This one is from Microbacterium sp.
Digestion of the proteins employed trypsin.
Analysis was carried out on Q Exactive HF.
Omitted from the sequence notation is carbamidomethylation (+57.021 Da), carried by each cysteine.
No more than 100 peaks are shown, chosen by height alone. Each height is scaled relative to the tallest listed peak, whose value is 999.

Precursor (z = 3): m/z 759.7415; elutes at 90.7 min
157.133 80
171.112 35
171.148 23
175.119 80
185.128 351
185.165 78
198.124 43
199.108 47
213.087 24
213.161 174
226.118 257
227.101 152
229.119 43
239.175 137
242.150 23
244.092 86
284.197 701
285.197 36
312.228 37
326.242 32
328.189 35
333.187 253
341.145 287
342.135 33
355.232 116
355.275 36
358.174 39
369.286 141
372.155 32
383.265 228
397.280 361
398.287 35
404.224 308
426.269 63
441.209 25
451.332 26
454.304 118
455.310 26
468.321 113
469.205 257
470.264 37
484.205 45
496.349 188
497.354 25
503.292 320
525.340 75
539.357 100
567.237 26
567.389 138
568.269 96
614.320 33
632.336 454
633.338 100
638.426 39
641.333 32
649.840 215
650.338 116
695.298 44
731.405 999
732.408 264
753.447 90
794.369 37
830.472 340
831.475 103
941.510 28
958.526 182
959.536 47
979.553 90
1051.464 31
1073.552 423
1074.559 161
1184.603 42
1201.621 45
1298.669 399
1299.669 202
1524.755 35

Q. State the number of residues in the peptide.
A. It contains 22 residues.

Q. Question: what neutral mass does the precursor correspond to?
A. 2276.203 Da, which is the difference m/z − 1.00728 multiplied by 3.

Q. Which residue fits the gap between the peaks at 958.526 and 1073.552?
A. Measured gap 115.026 versus residue mass 115.027: a match to aspartate (D).

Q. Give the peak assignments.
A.
| m/z | ion |
|---|---|
| 175.12 | y1 +R |
| 333.19 | y3 +GT |
| 404.22 | y4 +A |
| 503.29 | y5 +V |
| 632.34 | y6 +E |
| 731.41 | y7 +V |
| 830.47 | y8 +V |
| 958.53 | y9 +Q |
| 1073.55 | y10 +D |
| 1201.62 | y11 +Q |
| 1298.67 | y12 +P |
| 649.84 | y12^2+ |
| 1524.76 | y14 +PE |
| 185.13 | b2 +LA |
| 284.20 | b3 +V |
| 397.28 | b4 +L |
| 496.35 | b5 +V |
| 567.39 | b6 +A |
| 638.43 | b7 +A |
| 753.45 | b8 +D |
| 979.55 | b10 +PE |
| 614.32 | y6-H2O |
| 941.51 | y9-NH3 |
| 1184.60 | y11-NH3 |
| 641.33 | y12-NH3^2+ |
| 157.13 | a2 |
| 369.29 | a4 |
| 171.11 | int(AV) |
| 185.17 | int(VL-CO) |
| 198.12 | int(PQ-CO) |
| 199.11 | int(PE-CO) |
| 213.09 | int(DP) |
| 213.16 | int(VL) |
| 226.12 | int(PQ) |
| 227.10 | int(PE) |
| 229.12 | int(VE) |
| 242.15 | int(VAA) |
| 244.09 | int(QD) |
| 312.23 | int(VLV) |
| 328.19 | int(VVE) |
| 341.15 | int(PQD) |
| 355.23 | int(LVAA) |
| 383.27 | int(AVLV) |
| 469.21 | int(PQDQ) |
| 567.24 | int(PEPQD) |
| 568.27 | int(PQDQV) |
| 695.30 | int(PEPQDQ) |
| 285.20 | b3 isotope |
| 398.29 | b4 isotope |
| 497.35 | b5 isotope |
| 633.34 | y6 isotope |
| 650.34 | y12^2+ isotope |
| 732.41 | y7 isotope |
| 831.48 | y8 isotope |
| 959.54 | y9 isotope |
| 1074.56 | y10 isotope |
| 1299.67 | y12 isotope |

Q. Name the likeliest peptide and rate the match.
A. {"LAVLVAADPEPQDQVVEVAGTR": "very high, 99%"}